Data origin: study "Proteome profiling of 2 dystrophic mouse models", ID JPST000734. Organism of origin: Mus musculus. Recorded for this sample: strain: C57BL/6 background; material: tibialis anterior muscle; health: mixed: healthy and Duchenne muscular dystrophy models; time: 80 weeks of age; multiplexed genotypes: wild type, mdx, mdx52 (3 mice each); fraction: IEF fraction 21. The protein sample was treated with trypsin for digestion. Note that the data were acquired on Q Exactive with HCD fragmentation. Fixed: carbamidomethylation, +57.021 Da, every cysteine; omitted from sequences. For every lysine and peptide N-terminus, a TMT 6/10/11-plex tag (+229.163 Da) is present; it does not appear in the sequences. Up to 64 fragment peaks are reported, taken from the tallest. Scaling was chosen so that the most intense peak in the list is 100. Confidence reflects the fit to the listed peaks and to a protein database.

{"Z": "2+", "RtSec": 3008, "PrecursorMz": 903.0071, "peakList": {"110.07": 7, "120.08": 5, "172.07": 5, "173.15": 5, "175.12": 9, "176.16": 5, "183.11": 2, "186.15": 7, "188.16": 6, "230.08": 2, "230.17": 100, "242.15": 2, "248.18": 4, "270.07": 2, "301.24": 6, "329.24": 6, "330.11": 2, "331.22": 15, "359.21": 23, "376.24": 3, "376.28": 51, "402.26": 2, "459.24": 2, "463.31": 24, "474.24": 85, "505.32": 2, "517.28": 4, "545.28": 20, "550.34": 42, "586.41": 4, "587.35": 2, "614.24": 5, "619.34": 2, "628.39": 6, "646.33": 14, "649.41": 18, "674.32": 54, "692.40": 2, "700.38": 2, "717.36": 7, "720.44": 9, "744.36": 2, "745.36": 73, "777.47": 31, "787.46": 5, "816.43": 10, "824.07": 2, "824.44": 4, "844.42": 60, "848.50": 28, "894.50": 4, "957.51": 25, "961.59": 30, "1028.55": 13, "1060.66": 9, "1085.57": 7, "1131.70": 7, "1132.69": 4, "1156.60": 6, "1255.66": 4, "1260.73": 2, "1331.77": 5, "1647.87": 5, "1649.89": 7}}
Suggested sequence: EDAEAVLAGAVSSK
Estimated confidence: 0.99
Modified residues: only the fixed ones; Formula: C72[13C]8H135N17[15N]2O27; Monoisotopic mass: 1803.9984 Da; Share of listed intensity explained: 85%; Bonds covered: 13 of 13; Protein match: Mitochondrial coenzyme A transporter SLC25A42 (Slc25a42, Q8R0Y8); Neutral mass: 1804.000 Da; Order taken from the database: none
Annotated peaks:
tag ion: 230.17
LAG internal: 242.15
a1+: 331.22
b1+: 359.21
y1+: 376.28
y2+: 463.31
b2+: 474.24
a3+: 517.28
b3+: 545.28
y3+: 550.34
a4+: 646.33
y4+: 649.41
b4+: 674.32
a5+: 717.36
y5+: 720.44
b5+: 745.36
y6+: 777.47
a6+: 816.43
b6+: 844.42
y7+: 848.50
b7+: 957.51
y8+: 961.59
b8+: 1028.55
y9+: 1060.66
b9+: 1085.57
y10+: 1131.70
b10+: 1156.60
b11+: 1255.66
y11+: 1260.73
y12+: 1331.77